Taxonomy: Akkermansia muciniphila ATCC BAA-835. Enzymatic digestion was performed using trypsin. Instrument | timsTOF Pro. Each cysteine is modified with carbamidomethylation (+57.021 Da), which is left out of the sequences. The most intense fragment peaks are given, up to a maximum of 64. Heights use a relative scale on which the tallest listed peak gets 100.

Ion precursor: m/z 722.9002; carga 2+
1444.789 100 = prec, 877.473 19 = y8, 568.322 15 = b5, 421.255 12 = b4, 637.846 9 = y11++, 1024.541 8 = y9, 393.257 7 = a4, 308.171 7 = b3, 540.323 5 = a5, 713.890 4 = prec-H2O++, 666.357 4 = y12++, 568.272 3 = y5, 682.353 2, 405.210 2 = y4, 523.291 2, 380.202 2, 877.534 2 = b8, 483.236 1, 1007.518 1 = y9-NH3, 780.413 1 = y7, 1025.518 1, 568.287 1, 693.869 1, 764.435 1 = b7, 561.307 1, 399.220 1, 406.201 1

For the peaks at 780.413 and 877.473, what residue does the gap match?
Taking the difference yields 97.060, in agreement with proline (P), residue mass 97.053.

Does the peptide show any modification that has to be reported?
No, nothing to report.

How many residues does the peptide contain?
Length: 13 residues.

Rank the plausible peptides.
{"LGHLFPVLYSGNK": 0.99}

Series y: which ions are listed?
y4, y5, y7, y8, y9, y11 and y12.